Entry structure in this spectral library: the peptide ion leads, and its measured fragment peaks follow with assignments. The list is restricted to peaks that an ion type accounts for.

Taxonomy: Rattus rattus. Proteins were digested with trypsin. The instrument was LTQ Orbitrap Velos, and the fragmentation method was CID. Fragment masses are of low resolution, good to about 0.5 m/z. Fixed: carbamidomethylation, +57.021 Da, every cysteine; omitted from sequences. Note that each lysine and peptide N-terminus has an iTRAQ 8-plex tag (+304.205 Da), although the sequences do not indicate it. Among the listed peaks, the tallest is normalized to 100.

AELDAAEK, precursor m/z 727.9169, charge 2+
(376.3 59) <b1+>
(451.3 84) <y1+>
(505.3 90) <b2+>
(580.4 40) <y2+>
(618.5 89) <b3+>
(651.5 28) <y3+>
(733.5 100) <b4+>
(804.5 62) <b5+>
(837.6 89) <y5+>
(875.5 36) <b6+>
(950.7 71) <y6+>
(1004.6 92) <b7+>
(1079.6 44) <y7+>
Confidence: secure, 99%

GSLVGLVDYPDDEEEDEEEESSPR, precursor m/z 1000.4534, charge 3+
(359.4 18) <y3+>
(446.3 13) <y4+>
(575.3 11) <y5+>
(643.5 10) <b4-H2O+>
(704.5 17) <y6+>
(718.6 9) <b5+>
(831.6 24) <b6+>
(833.5 19) <y7+>
(896.3 42) <y15++>
(930.8 40) <b7+>
(931.7 9) <b7+ M+1>
(962.4 16) <y8+>
(1035.3 18) <y17++>
(1045.7 30) <b8+>
(1046.7 19) <b8+ M+1>
(1077.5 11) <y9+>
(1170.2 21) <y20++>
(1208.7 100) <b9+>
(1209.6 28) <b9+ M+1>
(1213.3 9) <b19++>
(1321.5 64) <b21++>
(1335.5 14) <y11+>
(1364.6 14) <b22++>
(1791.8 11) <y15+>
(1792.8 11) <y15+ M+1>
Confidence: secure, 99%

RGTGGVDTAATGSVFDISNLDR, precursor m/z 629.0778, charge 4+
(290.2 15) <y2+>
(403.3 13) <y3+>
(490.5 19) <y8++ or a2+>
(517.3 45) <y4+>
(551.3 7) <b9-H2O++>
(596.0 46) <b10++>
(604.3 64) <y5+>
(605.3 19) <y5+ M+1>
(637.5 19) <b11-H2O++>
(646.5 20) <b11++>
(675.1 13) <b12++>
(709.6 100) <b13-H2O++>
(717.5 23) <y6+>
(718.6 35) <b13++>
(759.0 24) <b14-H2O++>
(768.2 64) <b14++>
(832.5 27) <b6+ or y7+>
(841.7 12) <y16++ or b15++>
(899.2 67) <b16++>
(962.5 7) <y8-NH3+>
(979.5 47) <y8+>
(980.5 27) <y8+ M+1>
Confidence: secure, 99%

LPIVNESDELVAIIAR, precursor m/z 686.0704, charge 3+
(246.2 13) <y2+>
(359.3 46) <y3+>
(418.4 67) <b1+>
(472.3 62) <y4+>
(473.4 9) <y4+ M+1>
(485.9 9) <b6++>
(543.4 66) <y5+>
(544.4 17) <y5+ M+1>
(628.4 19) <b3+>
(642.5 62) <y6+>
(643.5 15) <y6+ M+1>
(651.6 27) <b9++>
(708.1 51) <b10++>
(727.5 20) <b4+>
(728.6 6) <b4+ M+1>
(755.6 21) <y7+>
(756.7 9) <y7+ M+1>
(757.7 90) <b11++>
(793.2 100) <b12++>
(841.6 9) <b5+>
(849.8 56) <b13++>
(884.5 25) <y8+>
(885.5 9) <y8+ M+1>
(906.4 41) <b14++>
(941.9 13) <b15++>
(999.7 8) <y9+>
(1086.8 7) <y10+>
(1301.7 8) <b9+>
Confidence: secure, 99%

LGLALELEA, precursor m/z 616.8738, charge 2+
(332.2 11) <y3+>
(418.4 38) <b1+>
(461.2 17) <y4+>
(556.3 15) <y5-H2O+>
(570.1 18) <b3-H2O+>
(571.3 19) <b3-NH3+>
(574.2 21) <y5+>
(588.3 58) <b3+>
(659.2 26) <b4+>
(772.3 50) <b5+>
(815.3 11) <y8+>
(901.3 100) <b6+>
(1014.4 50) <b7+>
Confidence: secure, 99%